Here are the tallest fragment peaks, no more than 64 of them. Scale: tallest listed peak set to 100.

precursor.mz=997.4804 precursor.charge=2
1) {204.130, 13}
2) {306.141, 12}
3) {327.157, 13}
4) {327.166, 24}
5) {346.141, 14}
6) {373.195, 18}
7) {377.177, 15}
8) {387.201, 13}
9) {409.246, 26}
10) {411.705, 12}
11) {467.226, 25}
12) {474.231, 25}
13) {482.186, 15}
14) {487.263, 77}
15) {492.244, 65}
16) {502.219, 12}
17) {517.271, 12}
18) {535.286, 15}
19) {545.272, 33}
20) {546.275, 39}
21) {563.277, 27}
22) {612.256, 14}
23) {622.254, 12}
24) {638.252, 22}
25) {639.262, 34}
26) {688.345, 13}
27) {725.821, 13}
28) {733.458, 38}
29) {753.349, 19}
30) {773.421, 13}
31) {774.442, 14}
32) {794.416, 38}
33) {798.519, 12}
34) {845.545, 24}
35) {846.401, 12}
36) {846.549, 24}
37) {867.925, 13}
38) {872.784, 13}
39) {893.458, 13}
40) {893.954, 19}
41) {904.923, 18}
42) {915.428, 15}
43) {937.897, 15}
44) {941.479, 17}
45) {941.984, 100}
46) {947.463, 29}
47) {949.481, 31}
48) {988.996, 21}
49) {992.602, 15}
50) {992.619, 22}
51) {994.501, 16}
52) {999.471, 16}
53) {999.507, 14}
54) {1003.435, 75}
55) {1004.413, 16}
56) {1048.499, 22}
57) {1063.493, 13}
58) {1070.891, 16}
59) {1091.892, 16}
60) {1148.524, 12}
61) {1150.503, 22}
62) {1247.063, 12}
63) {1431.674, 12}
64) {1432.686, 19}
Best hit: SVSAFAPIC(cam)NPVLC(triox)PWGK
Confidence: outside chance
Alternatives: none
Neutral mass: 1992.946 Da
Ion assignments: y2+ = 204.130 | y4+ = 487.263 | y5+ = 638.252 | y8+ = 947.463 | y12+ = 1431.674 | b5+ = 492.244 | b6+ = 563.277 | b8+ = 773.421 | b4-H2O+ = 327.166 | b5-H2O+ = 474.231 | b6-H2O+ = 545.272 | b9-H2O+ = 915.428 | a6+ = 535.286 | internal-SAF = 306.141 | internal-AFAP = 387.201 | y12+ isotope = 1432.686

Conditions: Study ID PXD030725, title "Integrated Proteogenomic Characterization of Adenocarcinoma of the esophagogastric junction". The analysed material came from Homo sapiens. Conditions of this sample: material: esophagogastric junction tissue. The enzyme used for digestion was trypsin. Acquisition was done on autoflex.